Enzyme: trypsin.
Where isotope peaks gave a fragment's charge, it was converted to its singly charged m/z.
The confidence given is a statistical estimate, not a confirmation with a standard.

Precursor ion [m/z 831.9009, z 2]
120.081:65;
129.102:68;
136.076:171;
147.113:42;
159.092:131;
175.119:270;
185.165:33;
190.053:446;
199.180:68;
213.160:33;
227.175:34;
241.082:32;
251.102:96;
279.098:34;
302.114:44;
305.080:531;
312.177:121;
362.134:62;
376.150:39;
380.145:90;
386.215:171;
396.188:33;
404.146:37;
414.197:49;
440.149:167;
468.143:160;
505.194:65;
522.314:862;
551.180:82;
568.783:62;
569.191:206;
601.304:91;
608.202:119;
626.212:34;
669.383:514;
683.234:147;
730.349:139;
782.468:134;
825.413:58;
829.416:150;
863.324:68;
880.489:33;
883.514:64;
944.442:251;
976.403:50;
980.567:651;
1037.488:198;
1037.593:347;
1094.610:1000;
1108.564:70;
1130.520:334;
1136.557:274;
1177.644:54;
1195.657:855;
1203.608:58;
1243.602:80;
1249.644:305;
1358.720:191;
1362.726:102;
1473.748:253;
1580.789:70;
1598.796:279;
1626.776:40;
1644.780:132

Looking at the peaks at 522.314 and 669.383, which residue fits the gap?
The observed gap, 147.069, agrees with the residue mass of phenylalanine (F), 147.068.

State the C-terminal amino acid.
Arginine, written R.

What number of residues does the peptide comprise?
It contains 14 residues.

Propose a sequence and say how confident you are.
(ac)-M(ox)DYTGGPTLFPLHR (very high, 99%)

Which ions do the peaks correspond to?
immonium F = 120.081; immonium Y = 136.076; y_1 = 175.119; b_1 = 190.053; b_2-CH4SO = 241.082; internal-DY-CO = 251.102; internal-DY = 279.098; b_2 = 305.080; y_2 = 312.177; internal-DYT-H2O = 362.134; internal-DYT = 380.145; b_3-CH4SO = 404.146; a_3 = 440.149; b_3 = 468.143; b_4-CH4SO = 505.194; y_4 = 522.314; b_4-H2O = 551.180; b_4 = 569.191; b_5-H2O = 608.202; b_5 = 626.212; y_5 = 669.383; b_6 = 683.234; y_6 = 782.468; b_8-H2O = 863.324; y_7 = 883.514; b_9-H2O = 976.403; y_8 = 980.567; y_9 = 1037.593; y_10 = 1094.610; y_11-H2O = 1177.644; y_11 = 1195.657; y_12 = 1358.720; y_13 = 1473.748

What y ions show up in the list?
y1, y2, y4, y5, y6, y7, y8, y9, y10, y11, y12 and y13.

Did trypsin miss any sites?
No, none.

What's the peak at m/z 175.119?
The peak at m/z 175.119 is the ion y_1, which here means the last residue (R), charge 1+.